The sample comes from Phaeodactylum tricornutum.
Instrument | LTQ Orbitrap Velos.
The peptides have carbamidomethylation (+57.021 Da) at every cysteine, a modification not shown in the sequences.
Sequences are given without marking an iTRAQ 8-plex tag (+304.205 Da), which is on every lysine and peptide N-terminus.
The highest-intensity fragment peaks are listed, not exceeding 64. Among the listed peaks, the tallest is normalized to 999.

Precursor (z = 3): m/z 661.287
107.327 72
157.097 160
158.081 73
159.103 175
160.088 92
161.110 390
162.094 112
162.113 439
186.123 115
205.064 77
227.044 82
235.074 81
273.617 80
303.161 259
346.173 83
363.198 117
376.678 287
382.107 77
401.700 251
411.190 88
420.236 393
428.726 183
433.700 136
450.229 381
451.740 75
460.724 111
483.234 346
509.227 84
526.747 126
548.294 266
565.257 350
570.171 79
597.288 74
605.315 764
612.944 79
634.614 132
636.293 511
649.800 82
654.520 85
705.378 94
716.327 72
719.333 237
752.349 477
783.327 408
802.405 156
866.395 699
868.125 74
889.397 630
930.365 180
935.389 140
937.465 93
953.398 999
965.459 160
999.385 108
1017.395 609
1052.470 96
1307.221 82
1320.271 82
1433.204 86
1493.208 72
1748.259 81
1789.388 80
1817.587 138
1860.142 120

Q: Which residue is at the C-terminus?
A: Arginine, symbol R.

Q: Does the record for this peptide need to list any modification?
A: Yes, oxidation on M4, oxidation on M8 and oxidation on M9.

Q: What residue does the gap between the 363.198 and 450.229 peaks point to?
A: Difference 87.031, in line with serine (S) (residue mass 87.032).

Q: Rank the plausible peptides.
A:
#1 DQGM(+15.99)NVSM(+15.99)M(+15.99)ADSTSR 99%

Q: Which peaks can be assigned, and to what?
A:
363.198 → y3
450.229 → y4
565.257 → y5
636.293 → y6
783.327 → y7
930.365 → y8
1017.395 → y9
420.236 → b1
548.294 → b2
605.315 → b3
752.349 → b4
866.395 → b5
965.459 → b6
346.173 → y3-NH3
719.333 → y7-CH4SO
953.398 → y9-CH4SO
999.385 → y9-H2O
1052.470 → y10-CH4SO
802.405 → b5-CH4SO
937.465 → a6
205.064 → internal GM(+15.99)
235.074 → internal SM(+15.99)
382.107 → internal SM(+15.99)M(+15.99)

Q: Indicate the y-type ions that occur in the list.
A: y3, y4, y5, y6, y7, y8 and y9.